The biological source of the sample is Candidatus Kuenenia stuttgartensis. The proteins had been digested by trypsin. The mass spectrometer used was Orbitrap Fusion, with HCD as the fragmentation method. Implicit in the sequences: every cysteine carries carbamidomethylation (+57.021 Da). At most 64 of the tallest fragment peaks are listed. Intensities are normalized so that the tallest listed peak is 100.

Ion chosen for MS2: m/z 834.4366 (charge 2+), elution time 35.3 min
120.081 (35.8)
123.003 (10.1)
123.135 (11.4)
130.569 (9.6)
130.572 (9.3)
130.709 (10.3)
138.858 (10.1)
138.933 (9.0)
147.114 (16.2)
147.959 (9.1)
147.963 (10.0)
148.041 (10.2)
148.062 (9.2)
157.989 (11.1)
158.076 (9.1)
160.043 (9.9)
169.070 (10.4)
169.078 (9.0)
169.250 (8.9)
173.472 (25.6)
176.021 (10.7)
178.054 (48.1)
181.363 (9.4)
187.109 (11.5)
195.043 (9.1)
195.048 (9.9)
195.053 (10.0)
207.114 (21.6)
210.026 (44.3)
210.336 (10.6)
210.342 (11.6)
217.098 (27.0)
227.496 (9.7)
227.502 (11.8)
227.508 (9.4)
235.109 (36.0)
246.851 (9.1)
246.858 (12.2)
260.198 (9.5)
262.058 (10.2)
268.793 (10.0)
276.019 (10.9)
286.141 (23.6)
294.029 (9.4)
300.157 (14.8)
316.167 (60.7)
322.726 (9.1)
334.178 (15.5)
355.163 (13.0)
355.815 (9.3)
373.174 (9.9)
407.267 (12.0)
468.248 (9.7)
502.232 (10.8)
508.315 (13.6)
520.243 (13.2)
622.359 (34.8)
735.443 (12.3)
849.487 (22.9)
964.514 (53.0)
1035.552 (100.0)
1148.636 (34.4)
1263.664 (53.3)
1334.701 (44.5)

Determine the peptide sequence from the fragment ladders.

The precursor ion at m/z 834.4366 carries charge 2+, so its neutral mass is 1666.859 Da.

y series, C-terminal residue first, counted from water plus a proton (19.018):
y1 147.114: +128.096 = K
y2 260.198: +113.084 = L/I
y3 407.267: +147.069 = F
y4 508.315: +101.048 = T
y5 622.359: +114.044 = N
y6 735.443: +113.084 = L/I
y7 849.487: +114.044 = N
y8 964.514: +115.027 = D
y9 1035.552: +71.038 = A
y10 1148.636: +113.084 = L/I
y11 1263.664: +115.028 = D
y12 1334.701: +71.037 = A
From the last y ion up to MH+: 333.16 = tentatively F + W, order unknown

In the b series, reading runs from the N-terminus and begins at a proton (1.007):
b2 235.109: +234.102 = tentatively A + Y, or F + S, or H + P, order unknown
b3 334.178: +99.069 = V
b(n) 520.243: +186.065 = tentatively W, or A + D, or E + G, order unknown

Reading, N- to C-terminus: [234.102 Da]VADLADNLNTFLK (unresolved stretches are given as masses). I and L are not distinguished.

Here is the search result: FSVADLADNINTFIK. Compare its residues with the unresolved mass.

234.102: FS, 234.100 by calculation
The whole peptide comes to 1666.857 Da, against 1666.859 measured.

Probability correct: 99%
Peaks accounted for: F immonium 120.08 | y1 147.11 | internal SV 187.11 | a2 207.11 | b2-H2O 217.10 | b2 235.11 | y2 260.20 | internal VAD 286.14 | internal ADL 300.16 | b3-H2O 316.17 | b3 334.18 | internal SVAD 373.17 | y3 407.27 | b5-H2O 502.23 | y4 508.32 | b5 520.24 | y5 622.36 | y6 735.44 | y7 849.49 | y8 964.51 | y9 1035.55 | y10 1148.64 | y11 1263.66 | y12 1334.70